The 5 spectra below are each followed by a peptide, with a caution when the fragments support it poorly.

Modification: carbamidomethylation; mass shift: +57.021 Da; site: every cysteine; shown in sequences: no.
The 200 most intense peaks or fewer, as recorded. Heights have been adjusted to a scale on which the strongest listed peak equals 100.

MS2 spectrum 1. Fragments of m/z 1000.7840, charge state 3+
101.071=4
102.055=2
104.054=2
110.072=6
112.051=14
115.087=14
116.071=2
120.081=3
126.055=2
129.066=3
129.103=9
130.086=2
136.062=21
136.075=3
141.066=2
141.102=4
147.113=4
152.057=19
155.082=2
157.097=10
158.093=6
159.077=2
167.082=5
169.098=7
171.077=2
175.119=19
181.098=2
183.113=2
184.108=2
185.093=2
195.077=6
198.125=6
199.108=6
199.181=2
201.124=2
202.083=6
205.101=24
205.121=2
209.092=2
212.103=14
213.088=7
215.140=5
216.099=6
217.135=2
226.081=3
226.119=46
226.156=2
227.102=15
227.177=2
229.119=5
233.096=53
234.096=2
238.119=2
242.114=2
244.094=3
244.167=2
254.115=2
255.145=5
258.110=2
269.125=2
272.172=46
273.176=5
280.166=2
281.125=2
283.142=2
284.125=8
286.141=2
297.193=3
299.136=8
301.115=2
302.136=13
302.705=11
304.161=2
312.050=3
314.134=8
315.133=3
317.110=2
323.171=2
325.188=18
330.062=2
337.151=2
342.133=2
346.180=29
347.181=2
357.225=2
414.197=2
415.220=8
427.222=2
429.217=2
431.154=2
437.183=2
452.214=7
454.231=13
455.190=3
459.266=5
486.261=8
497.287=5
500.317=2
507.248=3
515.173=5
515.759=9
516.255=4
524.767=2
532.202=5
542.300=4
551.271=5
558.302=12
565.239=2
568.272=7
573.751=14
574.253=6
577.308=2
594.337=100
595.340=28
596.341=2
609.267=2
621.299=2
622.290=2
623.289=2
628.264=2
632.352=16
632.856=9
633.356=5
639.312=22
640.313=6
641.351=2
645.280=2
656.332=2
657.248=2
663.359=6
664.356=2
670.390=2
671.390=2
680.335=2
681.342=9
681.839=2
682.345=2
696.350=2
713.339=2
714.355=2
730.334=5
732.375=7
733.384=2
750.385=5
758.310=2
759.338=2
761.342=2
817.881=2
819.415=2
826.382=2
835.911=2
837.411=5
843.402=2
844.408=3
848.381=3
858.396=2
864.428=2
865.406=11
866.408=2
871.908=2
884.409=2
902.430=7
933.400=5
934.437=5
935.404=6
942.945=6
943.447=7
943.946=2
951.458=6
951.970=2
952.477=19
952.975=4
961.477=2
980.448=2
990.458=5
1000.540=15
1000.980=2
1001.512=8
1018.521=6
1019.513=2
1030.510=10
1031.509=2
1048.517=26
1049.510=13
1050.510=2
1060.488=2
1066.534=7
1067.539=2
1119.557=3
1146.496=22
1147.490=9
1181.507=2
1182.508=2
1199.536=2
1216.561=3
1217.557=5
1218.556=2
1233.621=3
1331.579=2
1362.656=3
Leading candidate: TMILTNSNDPEPQVENAPNSSS[Phospho]PPQPR
How sure: 95%
Mods: phosphorylation on S22
Protein: polynucleotide adenylyltransferase (NCU04364, V5IP66)
Location: 18-44
Peak assignments:
101.071,Q immonium
102.055,E immonium
104.054,M immonium
141.102,AP-CO internal
158.093,y1-NH3
169.098,AP internal
175.119,y1
184.108,PN-CO internal
185.093,DP-CO internal
198.125,PQ-CO internal
199.108,PE-CO internal
199.181,IL-CO internal
201.124,VE-CO internal
202.083,NS internal
205.101,a2
209.092,PE-H2O internal
212.103,PN internal
213.088,DP internal
215.140,LT internal
216.099,TN internal
226.081,EN-H2O internal
226.119,PQ internal
227.102,PE internal
227.177,IL internal
229.119,VE internal
233.096,b2
244.094,EN internal
255.145,y2-NH3
272.172,y2
273.176,y2 13C
281.125,PNS-H2O internal
283.142,NAP internal
299.136,PNS internal
315.133,ENA internal
317.110,SND internal
323.171,PPQ internal
325.188,PQV internal
342.133,DPE internal
346.180,b3
347.181,b3 13C
414.197,VENA internal
431.154,NSND internal
452.214,PEPQ internal
454.231,EPQV internal
459.266,b4
497.287,y4
524.767,y10-H3PO4^2
542.300,b5-H2O
565.239,y10-NH3^2
568.272,PQVEN internal
573.751,y10^2
574.253,y10^2 13C
577.308,y5-NH3
594.337,y5
595.340,y5 13C
596.341,y5 13C2
609.267,y11^2
639.312,PQVENA internal
640.313,PQVENA internal 13C
663.359,y6-H3PO4
750.385,y7-H3PO4
761.342,y6
858.396,b8-NH3
935.404,y8
951.458,y9-H3PO4
990.458,b9
1048.517,y10-H3PO4
1119.557,y11-H3PO4
1146.496,y10
1147.490,y10 13C
1199.536,b11-NH3
1216.561,b11
1331.579,y12

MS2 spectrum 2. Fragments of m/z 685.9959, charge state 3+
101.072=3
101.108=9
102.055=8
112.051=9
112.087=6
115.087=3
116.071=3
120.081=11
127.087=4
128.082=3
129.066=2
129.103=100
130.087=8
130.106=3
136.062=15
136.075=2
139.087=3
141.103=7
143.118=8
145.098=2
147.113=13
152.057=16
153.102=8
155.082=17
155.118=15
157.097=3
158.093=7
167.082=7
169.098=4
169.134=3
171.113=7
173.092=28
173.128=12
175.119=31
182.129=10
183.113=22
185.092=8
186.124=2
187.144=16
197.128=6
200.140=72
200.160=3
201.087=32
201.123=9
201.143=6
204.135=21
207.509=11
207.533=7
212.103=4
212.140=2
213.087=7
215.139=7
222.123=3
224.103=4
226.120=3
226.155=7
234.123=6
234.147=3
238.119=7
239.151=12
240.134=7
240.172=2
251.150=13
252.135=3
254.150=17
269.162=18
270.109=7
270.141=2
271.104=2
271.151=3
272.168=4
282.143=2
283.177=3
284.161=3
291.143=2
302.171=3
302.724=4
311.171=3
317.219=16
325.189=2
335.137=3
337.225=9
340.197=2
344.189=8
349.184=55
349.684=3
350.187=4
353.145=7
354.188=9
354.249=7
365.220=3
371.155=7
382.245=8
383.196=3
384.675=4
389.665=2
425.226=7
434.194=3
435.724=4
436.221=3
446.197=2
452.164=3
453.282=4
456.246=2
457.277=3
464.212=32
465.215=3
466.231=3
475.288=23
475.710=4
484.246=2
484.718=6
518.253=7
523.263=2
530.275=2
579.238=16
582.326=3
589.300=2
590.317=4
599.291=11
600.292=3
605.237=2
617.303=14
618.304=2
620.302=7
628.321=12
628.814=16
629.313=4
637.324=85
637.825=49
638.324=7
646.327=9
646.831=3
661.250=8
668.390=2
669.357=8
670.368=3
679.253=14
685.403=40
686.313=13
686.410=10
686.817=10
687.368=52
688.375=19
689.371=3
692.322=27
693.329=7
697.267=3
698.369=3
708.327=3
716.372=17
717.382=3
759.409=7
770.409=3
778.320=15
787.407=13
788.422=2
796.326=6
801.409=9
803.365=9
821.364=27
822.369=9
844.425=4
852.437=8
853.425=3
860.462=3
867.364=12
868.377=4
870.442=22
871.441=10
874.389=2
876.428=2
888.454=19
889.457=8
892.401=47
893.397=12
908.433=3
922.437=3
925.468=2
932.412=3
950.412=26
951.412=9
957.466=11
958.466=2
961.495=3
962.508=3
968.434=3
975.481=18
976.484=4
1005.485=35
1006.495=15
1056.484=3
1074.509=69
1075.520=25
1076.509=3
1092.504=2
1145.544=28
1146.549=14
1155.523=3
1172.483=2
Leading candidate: RNTASSVAT[Phospho]LSSNPDGTLGK
How sure: 95%
Mods: phosphorylation on T9
Protein: GTPase-activating protein GYP5 (NCU08499, Q7RUP0)
Location: 291-310
Peak assignments:
101.108,K immonium
112.087,R-NH3 immonium
129.103,y1-H2O
130.087,y1-NH3
130.106,y1-H2O 13C
147.113,y1
186.124,y2-H2O
201.123,y4-NH3^2
204.135,y2
222.123,b4^2
271.151,b2
317.219,y3
344.189,y7^2
354.188,b3-H2O
425.226,b4-H2O
435.724,b9-H3PO4^2
457.277,y5-H2O
475.288,y5
475.710,b9-H2O^2
484.718,b9^2
530.275,b5
590.317,y6
599.291,b6-H2O
600.292,b6-H2O 13C
617.303,b6
618.304,b6 13C
669.357,y7-H2O
688.375,a7
698.369,b7-H2O
716.372,b7
717.382,b7 13C
759.409,a8
787.407,b8
801.409,y8
844.425,y18-H3PO4^2
870.442,b9-H3PO4
871.441,b9-H3PO4 13C
888.454,y9
889.457,y9 13C
950.412,b9-H2O
951.412,b9-H2O 13C
957.466,y10-H2O
958.466,y10-H2O 13C
968.434,b9
975.481,y10
976.484,y10 13C

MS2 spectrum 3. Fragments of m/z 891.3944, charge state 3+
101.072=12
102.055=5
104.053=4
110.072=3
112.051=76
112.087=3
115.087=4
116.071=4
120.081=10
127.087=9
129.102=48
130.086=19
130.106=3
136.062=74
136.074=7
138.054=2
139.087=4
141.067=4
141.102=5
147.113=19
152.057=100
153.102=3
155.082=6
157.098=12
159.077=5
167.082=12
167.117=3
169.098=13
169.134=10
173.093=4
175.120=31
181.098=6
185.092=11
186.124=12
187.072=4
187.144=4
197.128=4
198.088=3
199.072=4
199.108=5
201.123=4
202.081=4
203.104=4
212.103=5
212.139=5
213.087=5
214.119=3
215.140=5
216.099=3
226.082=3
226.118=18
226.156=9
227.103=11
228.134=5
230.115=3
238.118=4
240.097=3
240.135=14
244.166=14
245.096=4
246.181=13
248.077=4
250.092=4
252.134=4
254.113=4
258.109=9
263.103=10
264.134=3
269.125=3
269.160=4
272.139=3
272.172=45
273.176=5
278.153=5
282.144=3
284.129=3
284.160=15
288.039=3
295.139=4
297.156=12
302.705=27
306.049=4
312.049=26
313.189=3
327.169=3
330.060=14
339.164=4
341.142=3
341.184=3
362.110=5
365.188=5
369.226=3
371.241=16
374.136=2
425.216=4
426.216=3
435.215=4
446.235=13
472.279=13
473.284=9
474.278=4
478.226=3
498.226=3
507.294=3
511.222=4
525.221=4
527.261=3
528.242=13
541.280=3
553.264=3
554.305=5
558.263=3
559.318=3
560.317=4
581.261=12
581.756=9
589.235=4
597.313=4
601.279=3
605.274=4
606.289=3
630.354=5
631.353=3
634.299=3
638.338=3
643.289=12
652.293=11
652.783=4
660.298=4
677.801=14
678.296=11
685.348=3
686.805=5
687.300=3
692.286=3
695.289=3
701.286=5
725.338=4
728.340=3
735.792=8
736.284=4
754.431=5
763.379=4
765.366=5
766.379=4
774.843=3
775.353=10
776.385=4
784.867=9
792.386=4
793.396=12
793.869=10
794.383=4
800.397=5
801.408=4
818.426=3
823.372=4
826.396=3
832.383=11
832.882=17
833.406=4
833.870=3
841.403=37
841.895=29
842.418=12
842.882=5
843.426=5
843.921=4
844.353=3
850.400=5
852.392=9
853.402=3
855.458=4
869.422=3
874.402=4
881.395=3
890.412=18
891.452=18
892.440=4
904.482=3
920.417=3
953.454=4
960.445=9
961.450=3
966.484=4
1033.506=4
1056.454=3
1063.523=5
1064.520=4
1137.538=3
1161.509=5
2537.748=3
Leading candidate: TTPGTTGNPVSPDQANT[Phospho]TSLNS[Phospho]PVR
How sure: 65%
Lower-ranked matches: TTPGTTGNPVS[Phospho]PDQANTTSLNS[Phospho]PVR - 20%
The site of the modification is ambiguous.
Protein: Hydrolase (NCU01294, Q1K7W9)
Location: 307-331
Peak assignments (best match):
101.072,Q immonium
112.087,R-NH3 immonium
175.120,y1
185.092,b2-H2O
186.124,y3^2
203.104,b2
282.144,b3-H2O
339.164,b4-H2O
371.241,y3
554.305,y5-H3PO4
652.293,y5
754.431,y7-H3PO4
765.366,y6
852.392,y7
853.402,y7 13C
855.458,y8-H3PO4
874.402,y16-H3PO4^2
953.454,y8

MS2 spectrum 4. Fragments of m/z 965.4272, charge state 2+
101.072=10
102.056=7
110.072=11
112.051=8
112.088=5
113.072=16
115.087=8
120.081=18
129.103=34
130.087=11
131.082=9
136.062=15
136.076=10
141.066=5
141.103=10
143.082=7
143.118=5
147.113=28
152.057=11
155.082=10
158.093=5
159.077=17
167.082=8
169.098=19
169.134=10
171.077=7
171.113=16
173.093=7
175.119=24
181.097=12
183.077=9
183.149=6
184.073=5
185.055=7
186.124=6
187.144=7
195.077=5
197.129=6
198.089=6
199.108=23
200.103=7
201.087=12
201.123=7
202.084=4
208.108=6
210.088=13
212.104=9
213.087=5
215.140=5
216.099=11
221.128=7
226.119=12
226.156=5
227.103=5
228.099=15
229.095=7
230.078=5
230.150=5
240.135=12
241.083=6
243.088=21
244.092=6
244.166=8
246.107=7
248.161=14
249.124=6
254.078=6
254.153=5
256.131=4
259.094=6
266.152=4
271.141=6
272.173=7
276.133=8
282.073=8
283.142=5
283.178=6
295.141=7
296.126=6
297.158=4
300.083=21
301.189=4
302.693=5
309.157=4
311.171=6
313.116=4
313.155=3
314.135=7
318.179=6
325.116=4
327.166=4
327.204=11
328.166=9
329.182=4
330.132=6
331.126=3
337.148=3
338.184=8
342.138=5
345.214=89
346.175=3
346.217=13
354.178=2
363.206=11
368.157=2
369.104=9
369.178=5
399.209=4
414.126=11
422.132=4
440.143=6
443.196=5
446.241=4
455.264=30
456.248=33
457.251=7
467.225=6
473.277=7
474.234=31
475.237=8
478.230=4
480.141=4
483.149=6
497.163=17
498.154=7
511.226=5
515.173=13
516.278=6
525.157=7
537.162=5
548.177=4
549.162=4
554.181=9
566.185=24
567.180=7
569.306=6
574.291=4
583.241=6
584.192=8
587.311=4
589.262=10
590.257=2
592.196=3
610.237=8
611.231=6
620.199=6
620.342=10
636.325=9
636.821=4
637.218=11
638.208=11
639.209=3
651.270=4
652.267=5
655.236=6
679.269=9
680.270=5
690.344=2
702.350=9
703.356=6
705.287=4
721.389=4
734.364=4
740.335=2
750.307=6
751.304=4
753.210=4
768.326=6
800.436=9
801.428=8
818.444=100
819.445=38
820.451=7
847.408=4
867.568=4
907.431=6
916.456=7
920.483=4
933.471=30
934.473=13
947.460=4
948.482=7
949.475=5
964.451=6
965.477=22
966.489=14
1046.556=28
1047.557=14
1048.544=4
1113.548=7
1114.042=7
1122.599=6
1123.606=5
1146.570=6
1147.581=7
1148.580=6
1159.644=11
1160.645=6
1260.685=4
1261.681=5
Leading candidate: ASSDDNT[Phospho]ILDPTFQPTK
How sure: 70%
Lower-ranked matches: ASS[Phospho]DDNTILDPTFQPTK - 25%
The site of the modification is ambiguous.
Protein: 26S proteasome regulatory subunit RPN2 (rpn-2, Q7S0G3)
Location: 163-179
Peak assignments (best match):
101.072,Q immonium
120.081,F immonium
129.103,y1-H2O
130.087,y1-NH3
131.082,a2
141.066,b2-H2O
147.113,y1
159.077,b2
228.099,b3-H2O
230.150,y2-H2O
246.107,b3
248.161,y2
296.126,DPT-H2O internal
309.157,QPT-H2O internal
314.135,DPT internal
327.166,QPT internal
327.204,y3-H2O
328.166,PTF-H2O internal
345.214,y3
346.175,PTF internal
346.217,y3 13C
455.264,y4-H2O
456.248,y4-NH3
457.251,y4-NH3 13C
473.277,y4
474.234,PTFQ internal
475.237,PTFQ internal 13C
620.342,y5
721.389,y6
753.210,b7-H2O
800.436,y7-H2O
818.444,y7
819.445,y7 13C
820.451,y7 13C2
933.471,y8
934.473,y8 13C
1046.556,y9
1047.557,y9 13C
1159.644,y10
1160.645,y10 13C

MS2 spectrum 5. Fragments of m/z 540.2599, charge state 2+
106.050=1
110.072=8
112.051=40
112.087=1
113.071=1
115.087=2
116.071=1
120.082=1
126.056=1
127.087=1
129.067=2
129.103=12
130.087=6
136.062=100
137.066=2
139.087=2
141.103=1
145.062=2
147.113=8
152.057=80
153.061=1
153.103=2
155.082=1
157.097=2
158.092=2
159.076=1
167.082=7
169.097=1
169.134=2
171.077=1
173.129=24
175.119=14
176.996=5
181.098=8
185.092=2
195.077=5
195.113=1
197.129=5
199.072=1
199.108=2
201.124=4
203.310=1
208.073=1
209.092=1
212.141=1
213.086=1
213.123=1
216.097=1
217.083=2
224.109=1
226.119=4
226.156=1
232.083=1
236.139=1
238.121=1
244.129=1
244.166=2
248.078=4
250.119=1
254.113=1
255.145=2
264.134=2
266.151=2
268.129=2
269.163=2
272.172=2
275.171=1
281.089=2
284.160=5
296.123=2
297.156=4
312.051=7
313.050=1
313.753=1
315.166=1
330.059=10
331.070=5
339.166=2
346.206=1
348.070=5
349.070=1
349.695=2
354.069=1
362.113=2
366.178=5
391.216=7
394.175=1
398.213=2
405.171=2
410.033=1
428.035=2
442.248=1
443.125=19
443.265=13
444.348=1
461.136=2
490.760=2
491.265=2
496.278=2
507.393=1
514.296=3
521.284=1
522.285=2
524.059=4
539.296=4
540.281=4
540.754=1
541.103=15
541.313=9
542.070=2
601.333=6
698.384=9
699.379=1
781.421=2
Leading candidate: SIT[Phospho]PSAPAGAK
How sure: 95%
Mods: phosphorylation on T3
Protein: SPT2-domain-containing protein (NCU00980, Q7SGE2)
Location: 235-245
Peak assignments:
129.103,y1-H2O
130.087,y1-NH3
147.113,y1
173.129,a2
201.124,b2
275.171,y3
284.160,b3-H3PO4
346.206,y4
349.695,y8^2
391.216,y9-H3PO4^2
443.265,y5
491.265,precursor-H3PO4^2
514.296,y6
601.333,y7
698.384,y8
781.421,y9-H3PO4

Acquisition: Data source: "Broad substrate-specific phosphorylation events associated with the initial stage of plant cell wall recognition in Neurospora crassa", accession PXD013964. Organism: Neurospora crassa. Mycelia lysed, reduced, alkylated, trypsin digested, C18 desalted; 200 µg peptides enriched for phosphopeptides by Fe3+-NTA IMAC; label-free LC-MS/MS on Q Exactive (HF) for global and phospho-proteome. The digestion used trypsin.